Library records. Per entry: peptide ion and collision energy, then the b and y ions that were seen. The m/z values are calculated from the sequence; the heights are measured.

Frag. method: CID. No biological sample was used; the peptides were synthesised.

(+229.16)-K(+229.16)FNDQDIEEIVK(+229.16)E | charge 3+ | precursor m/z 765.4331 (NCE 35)
294.218	1	b(1)(2+)
367.752	1	b(2)(2+)
424.773	5	b(3)(2+)
482.287	79	b(4)(2+)
505.318	23	y(2)
546.316	6	b(5)(2+)
587.428	3	b(1)
603.830	80	b(6)(2+)
604.387	100	y(3)
660.372	33	b(7)(2+)
717.471	25	y(4)
724.893	42	b(8)(2+)
734.497	2	b(2)
780.901	4	y(11)(2+)
789.414	72	b(9)(2+)
845.956	20	b(10)(2+)
846.513	44	y(5)
848.539	3	b(3)
895.490	17	b(11)(2+)
963.566	5	b(4)
975.556	22	y(6)
1088.640	20	y(7)
1091.625	2	b(5)
1203.667	3	y(8)
1206.652	3	b(6)
1319.736	1	b(7)
1331.726	9	y(9)
1448.779	1	b(8)

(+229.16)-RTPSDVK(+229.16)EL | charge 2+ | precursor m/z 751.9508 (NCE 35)
386.271	9	b(1)
443.253	3	b(6)(2+)
487.319	3	b(2)
508.795	1	y(7)(2+)
559.319	2	y(8)(2+)
618.402	6	y(3)
621.882	14	b(7)(2+)
671.404	4	b(4)
686.403	46	b(8)(2+)
717.471	100	y(4)
786.431	88	b(5)
832.498	1	y(5)
885.499	4	b(6)
919.530	2	y(6)
1016.583	12	y(7)
1117.630	12	y(8)

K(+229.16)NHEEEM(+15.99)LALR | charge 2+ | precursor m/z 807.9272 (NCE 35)
359.240	35	y(3)
472.324	43	y(4)
572.277	14	y(9)(2+)
628.811	6	b(8)(2+)
629.298	3	y(10)(2+)
1143.546	100	y(9)
1256.614	9	b(8)
1257.589	4	y(10)
1440.735	2	b(10)

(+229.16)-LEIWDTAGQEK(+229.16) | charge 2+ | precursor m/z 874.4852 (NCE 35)
343.254	16	b(1)
376.276	20	y(1)
472.297	77	b(2)
505.318	11	y(2)
585.381	57	b(3)
633.377	8	y(3)
690.398	34	y(4)
761.435	28	y(5)
771.460	26	b(4)
862.483	99	y(6)
886.487	100	b(5)
977.510	47	y(7)
987.535	13	b(6)
1058.572	20	b(7)
1115.593	9	b(8)
1163.589	60	y(8)
1243.652	11	b(9)
1276.673	26	y(9)
1372.695	14	b(10)
1405.716	18	y(10)

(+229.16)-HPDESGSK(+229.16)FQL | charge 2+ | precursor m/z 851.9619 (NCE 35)
367.229	44	b(1)
398.195	2	b(5)(2+)
579.309	41	b(3)
648.851	14	b(8)(2+)
668.851	6	y(10)(2+)
708.351	16	b(4)
722.385	28	b(9)(2+)
764.487	5	y(4)
786.415	58	b(10)(2+)
795.383	17	b(5)
908.540	6	y(6)
939.437	2	b(7)
995.572	15	y(7)
1124.615	43	y(8)
1239.642	4	y(9)
1336.695	100	y(10)

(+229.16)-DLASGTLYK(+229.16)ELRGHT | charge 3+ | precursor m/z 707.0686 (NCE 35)
345.197	23	b(1)
458.281	10	b(2)
470.247	3	y(4)
529.318	10	b(3)
535.319	3	y(7)(2+)
583.331	29	y(5)
616.350	10	b(4)
673.372	94	b(5)
768.937	100	b(10)(2+)
774.419	13	b(6)
795.944	6	y(12)(2+)
825.479	19	b(11)(2+)
831.462	16	y(13)(2+)
887.504	10	b(7)
888.004	35	y(14)(2+)
903.530	26	b(12)(2+)
932.041	10	b(13)(2+)
1050.567	3	b(8)
1069.632	10	y(7)

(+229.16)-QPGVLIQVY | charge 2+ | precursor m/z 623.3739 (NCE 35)
281.150	30	y(2)
358.229	50	b(1)
409.208	40	y(3)
522.292	20	y(4)
611.371	40	b(4)
635.376	20	y(5)
724.456	40	b(5)
837.540	100	b(6)
888.519	40	y(8)
965.598	70	b(7)

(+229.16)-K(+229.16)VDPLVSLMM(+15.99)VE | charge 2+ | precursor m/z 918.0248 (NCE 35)
394.164	3	y(3)
525.205	3	y(4)
555.868	10	b(6)(2+)
587.428	3	b(1)
599.384	15	b(7)(2+)
655.926	19	b(8)(2+)
686.497	3	b(2)
721.446	50	b(9)(2+)
725.321	3	y(6)
794.964	100	b(10)(2+)
801.523	61	b(3)
824.389	1	y(7)
844.498	58	b(11)(2+)
1011.660	6	b(5)
1034.526	19	y(9)
1110.729	26	b(6)
1197.761	6	b(7)
1310.845	9	b(8)
1441.885	9	b(9)

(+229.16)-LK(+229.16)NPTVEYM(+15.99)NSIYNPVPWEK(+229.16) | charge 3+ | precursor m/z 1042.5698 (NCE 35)
343.254	5	b(1)
376.276	26	y(1)
505.318	8	y(2)
556.366	5	b(6)(2+)
620.887	8	b(7)(2+)
631.343	8	y(8)(2+)
687.885	3	y(9)(2+)
691.398	5	y(3)
700.512	5	b(2)
702.419	10	b(8)(2+)
775.936	18	b(9)(2+)
788.450	100	y(4)
814.555	15	b(3)
832.958	10	b(10)(2+)
861.940	3	y(12)(2+)
876.474	28	b(11)(2+)
887.519	18	y(5)
911.608	41	b(4)
933.016	36	b(12)(2+)
943.471	15	y(13)(2+)
984.572	72	y(6)
1007.993	10	y(14)(2+)
1012.656	44	b(5)
1014.547	59	b(13)(2+)
1057.527	8	y(15)(2+)
1071.569	69	b(14)(2+)
1098.615	23	y(7)
1111.724	10	b(6)
1120.095	8	b(15)(2+)
1156.577	13	y(17)(2+)
1169.630	56	b(16)(2+)
1213.599	5	y(18)(2+)
1240.767	8	b(7)
1261.678	26	y(8)
1374.762	8	y(9)
1375.717	10	b(19)(2+)
1403.830	8	b(8)
1461.794	3	y(10)
1865.024	3	b(12)

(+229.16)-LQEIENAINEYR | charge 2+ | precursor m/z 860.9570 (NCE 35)
338.182	77	y(2)
343.254	49	b(1)
383.198	1	y(6)(2+)
467.225	6	y(3)
471.313	43	b(2)
581.268	21	y(4)
600.355	100	b(3)
694.352	17	y(5)
713.440	57	b(4)
765.389	22	y(6)
842.482	68	b(5)
879.432	63	y(7)
956.525	38	b(6)
1008.474	54	y(8)
1027.562	67	b(7)
1121.559	66	y(9)
1140.646	56	b(8)
1250.601	36	y(10)
1254.689	21	b(9)
1378.660	59	y(11)
1383.732	75	b(10)
1546.795	22	b(11)